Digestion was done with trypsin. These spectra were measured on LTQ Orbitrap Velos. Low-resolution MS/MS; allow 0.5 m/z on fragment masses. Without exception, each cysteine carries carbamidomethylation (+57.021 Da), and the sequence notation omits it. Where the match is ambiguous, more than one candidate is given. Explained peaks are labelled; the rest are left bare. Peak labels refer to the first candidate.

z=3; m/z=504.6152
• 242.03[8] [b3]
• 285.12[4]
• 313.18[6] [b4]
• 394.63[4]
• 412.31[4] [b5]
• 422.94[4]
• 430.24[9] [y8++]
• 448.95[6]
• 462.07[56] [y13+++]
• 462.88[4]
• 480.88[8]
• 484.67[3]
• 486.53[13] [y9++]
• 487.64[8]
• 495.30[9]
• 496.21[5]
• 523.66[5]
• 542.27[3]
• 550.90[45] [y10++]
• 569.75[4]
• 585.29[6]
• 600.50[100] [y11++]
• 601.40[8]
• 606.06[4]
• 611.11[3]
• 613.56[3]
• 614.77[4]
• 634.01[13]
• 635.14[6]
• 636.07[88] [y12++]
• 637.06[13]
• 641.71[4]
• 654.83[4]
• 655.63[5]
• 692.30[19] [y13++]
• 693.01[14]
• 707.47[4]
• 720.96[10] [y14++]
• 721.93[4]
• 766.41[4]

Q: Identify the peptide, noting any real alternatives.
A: {"AGLAVQLAAAEREGR": "99%"}